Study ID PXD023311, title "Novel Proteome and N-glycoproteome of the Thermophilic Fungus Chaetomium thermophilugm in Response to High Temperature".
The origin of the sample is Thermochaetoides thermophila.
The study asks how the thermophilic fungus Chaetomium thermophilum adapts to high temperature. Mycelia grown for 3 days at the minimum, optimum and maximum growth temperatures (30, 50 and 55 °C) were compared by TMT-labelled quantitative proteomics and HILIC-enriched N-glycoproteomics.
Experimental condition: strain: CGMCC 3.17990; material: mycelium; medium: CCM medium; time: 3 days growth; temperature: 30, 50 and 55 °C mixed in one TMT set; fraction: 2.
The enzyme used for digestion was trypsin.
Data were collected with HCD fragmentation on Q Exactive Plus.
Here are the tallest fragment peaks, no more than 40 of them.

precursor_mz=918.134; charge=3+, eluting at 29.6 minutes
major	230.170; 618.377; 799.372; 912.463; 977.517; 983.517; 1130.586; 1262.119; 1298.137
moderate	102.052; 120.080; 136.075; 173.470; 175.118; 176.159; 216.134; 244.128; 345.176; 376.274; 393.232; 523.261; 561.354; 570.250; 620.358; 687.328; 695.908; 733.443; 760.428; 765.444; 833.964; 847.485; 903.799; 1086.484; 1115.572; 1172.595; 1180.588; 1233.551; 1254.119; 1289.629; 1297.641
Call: [TMT6plex]-YGGLLNK[TMT6plex]E[Carbamidomethyl]EFTADFENYAR
ID confidence: leaning
Close rivals: [TMT6plex]-YGGLLNK[TMT6plex]EE[Carbamidomethyl]FTADFENYAR (doubtful)
These differ only in where the modification sits.
Peak annotations under the best match: 230.170 [tag ion] | 799.372 [y6] | 977.517 [b13²⁺] | 912.463 [p-NH3³⁺] | 760.428 [b9²⁺] | 175.118 [y1] | 523.261 [y4] | 1115.572 [b15²⁺] | 833.964 [b10²⁺] | 733.443 [b5] | 847.485 [b6] | 1180.588 [y18²⁺] | 1172.595 [b16²⁺] | 620.358 [b4] | 695.908 [b8²⁺] | 1233.551 [y10] | 393.232 [b1] | 1086.484 [y9] | 136.075 [imm Y] | 1254.119 [b17²⁺] | 120.080 [imm F]